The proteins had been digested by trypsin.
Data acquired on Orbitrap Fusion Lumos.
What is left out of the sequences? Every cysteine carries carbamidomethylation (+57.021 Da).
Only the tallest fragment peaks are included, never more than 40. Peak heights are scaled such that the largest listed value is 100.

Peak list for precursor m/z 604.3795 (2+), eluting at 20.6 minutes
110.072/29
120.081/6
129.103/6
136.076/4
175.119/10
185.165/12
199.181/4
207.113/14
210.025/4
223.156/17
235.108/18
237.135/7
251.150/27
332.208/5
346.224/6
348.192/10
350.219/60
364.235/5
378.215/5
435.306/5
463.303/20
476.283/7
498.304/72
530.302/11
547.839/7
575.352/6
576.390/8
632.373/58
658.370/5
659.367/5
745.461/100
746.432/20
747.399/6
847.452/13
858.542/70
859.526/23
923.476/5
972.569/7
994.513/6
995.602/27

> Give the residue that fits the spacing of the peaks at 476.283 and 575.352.
A residue mass of 99.068, that of valine (V), matches the observed gap of 99.069.

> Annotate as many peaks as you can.
175.119 -> y1, 476.283 -> y4, 575.352 -> y5, 632.373 -> y6, 745.461 -> y7, 858.542 -> y8, 995.602 -> y9, 498.304 -> y9^2, 547.839 -> y10^2, 350.219 -> b3, 463.303 -> b4, 576.390 -> b5, 332.208 -> b3-H2O, 185.165 -> a2, 435.306 -> a4, 223.156 -> int(HL-CO), 237.135 -> int(VH), 251.150 -> int(HL), 364.235 -> int(HLL), 110.072 -> imm H

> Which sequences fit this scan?
#1 IVHLLGVSTLR | 99%

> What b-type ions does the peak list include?
b3, b4 and b5.

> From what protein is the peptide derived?
Lipopolysaccharide/O-antigen transport protein (VC_0246, Q9KVA3), residues 21 to 31.